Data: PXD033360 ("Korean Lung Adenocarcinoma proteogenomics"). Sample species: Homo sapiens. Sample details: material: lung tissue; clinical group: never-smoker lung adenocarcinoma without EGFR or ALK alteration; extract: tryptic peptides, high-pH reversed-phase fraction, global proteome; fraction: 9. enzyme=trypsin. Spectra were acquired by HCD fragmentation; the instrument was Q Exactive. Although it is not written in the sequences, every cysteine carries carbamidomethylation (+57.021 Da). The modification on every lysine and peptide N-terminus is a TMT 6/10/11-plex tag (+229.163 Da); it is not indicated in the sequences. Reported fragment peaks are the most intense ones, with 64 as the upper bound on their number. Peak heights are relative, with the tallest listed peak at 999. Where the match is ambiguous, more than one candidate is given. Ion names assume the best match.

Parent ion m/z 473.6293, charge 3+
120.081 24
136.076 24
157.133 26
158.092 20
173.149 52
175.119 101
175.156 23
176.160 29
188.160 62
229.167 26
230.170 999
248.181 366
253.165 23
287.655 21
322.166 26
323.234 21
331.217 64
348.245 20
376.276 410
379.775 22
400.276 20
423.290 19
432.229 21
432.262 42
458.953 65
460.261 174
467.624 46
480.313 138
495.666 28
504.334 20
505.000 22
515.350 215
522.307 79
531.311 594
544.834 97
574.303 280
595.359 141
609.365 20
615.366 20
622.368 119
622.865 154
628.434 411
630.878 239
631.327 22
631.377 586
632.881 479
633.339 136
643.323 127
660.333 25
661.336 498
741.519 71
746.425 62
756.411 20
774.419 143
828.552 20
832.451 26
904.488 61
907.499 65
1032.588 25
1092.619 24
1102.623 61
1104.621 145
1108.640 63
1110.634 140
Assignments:
376.276	y1 +K
323.234	y3(2+) +LR
379.775	y4(2+) +I
423.290	y5(2+) +S
480.313	y6(2+) +N
544.834	y7(2+) +E
331.217	b1 +T
460.261	b2 +E
574.303	b3 +N
661.336	b4 +S
774.419	b5 +I
522.307	b7(2+) +LR
515.350	y2-17
628.434	y3-17
741.519	y4-17
828.552	y5-17
643.323	b4-18
756.411	b5-18
432.262	a2
633.339	a4
746.425	a5
467.624	prec-18(3+)
230.170	tag ion
Match: TENSILRK
Match confidence: 0.99
Elemental formula: C56[13C]8H113N15[15N]2O18
Matched intensity: 50%
Cleavages seen: 6 of 7
Protein: CTP synthase 2 (CTPS2, Q9NRF8)
Neutral mass: 1417.866 Da